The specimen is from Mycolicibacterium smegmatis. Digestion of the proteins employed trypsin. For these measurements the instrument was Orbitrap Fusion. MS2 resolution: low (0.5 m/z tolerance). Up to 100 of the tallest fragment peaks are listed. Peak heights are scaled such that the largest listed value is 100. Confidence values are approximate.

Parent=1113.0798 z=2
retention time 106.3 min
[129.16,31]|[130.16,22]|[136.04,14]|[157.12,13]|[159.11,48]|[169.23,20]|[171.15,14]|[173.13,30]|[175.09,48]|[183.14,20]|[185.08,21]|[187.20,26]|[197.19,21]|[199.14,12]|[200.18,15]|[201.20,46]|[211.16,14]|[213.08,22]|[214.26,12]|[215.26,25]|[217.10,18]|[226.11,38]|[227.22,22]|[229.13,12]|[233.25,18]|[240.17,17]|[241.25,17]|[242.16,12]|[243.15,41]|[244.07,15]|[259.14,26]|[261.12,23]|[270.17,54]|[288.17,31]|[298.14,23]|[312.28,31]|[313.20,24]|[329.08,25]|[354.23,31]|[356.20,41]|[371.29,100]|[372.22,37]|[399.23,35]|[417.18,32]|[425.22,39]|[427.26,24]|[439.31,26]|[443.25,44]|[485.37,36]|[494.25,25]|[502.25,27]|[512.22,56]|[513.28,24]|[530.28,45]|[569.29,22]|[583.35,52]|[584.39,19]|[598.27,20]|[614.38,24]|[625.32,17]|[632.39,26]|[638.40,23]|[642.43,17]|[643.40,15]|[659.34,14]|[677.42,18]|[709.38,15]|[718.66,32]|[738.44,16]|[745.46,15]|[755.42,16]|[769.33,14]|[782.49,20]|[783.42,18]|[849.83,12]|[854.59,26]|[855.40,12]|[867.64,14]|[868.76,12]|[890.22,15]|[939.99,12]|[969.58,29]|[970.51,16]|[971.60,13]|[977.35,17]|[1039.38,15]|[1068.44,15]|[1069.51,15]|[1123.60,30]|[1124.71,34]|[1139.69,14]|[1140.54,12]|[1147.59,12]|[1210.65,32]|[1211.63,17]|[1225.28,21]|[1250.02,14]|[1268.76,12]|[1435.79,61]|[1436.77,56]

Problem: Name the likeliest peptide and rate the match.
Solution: LSSLELFPQSPLMTLETYR
Confidence: near certain, 98%
Competing matches: none

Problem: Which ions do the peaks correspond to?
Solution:
mz,ion
1435.79,y12
1436.77,y12+i
512.22,b5-H2O
270.17,b3-H2O
175.09,y1
201.20,b2
530.28,b5
718.66,y12^2
1210.65,y10
288.17,b3
1123.60,y9
173.13,a2
969.58,y16^2
502.25,a5
439.31,y3
513.28,b5-H2O+i
183.14,b2-H2O
782.49,y6
625.32,b6-H2O
1211.63,y10+i
643.40,b6
136.04,immonium Y
157.12,y1-H2O

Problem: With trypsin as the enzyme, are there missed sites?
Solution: Count: 0.

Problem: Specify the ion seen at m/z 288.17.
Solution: Assignment for m/z 288.17: b3, i.e. the first 3 residues (LSS), charge 1+.

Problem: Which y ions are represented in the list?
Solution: y1, y3, y6, y9, y10, y12 and y16.